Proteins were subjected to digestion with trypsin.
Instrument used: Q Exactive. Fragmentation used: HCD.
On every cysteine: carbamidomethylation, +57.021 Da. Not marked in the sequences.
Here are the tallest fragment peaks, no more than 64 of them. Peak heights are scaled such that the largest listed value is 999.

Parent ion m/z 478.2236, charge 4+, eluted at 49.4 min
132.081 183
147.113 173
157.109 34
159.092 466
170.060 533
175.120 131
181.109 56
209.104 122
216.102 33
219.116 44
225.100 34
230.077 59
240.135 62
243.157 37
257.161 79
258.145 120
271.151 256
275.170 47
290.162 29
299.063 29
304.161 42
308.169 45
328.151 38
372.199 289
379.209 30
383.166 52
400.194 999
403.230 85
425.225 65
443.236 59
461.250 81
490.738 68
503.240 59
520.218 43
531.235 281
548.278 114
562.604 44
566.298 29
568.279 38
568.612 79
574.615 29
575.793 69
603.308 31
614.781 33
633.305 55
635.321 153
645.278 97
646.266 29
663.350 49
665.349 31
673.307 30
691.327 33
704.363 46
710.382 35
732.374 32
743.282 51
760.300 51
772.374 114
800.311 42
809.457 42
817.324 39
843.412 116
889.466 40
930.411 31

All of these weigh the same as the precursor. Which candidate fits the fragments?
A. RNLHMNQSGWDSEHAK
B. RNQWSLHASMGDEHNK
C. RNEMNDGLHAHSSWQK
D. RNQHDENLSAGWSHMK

C. In terms of matched b and y ions, the counts are 2 for A, 2 for B, 17 for C and 2 for D.

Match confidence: 0.99
Ion assignments:
y1 147.113
imm(W) 159.092
internal HA-CO 181.109
internal HA 209.104
internal HS 225.100
internal ND 230.077
a2 243.157
y2-H2O 257.161
y2-NH3 258.145
b2 271.151
y2 275.170
a3 372.199
internal GLHA 379.209
b3-NH3 383.166
b3 400.194
y3 461.250
y8²⁺ 490.738
a4 503.240
b4 531.235
y4 548.278
y10²⁺ 575.793
y11²⁺ 633.305
y5 635.321
b5 645.278
b6-NH3 743.282
b6 760.300
y6 772.374
b7 817.324
y7 843.412
b8 930.411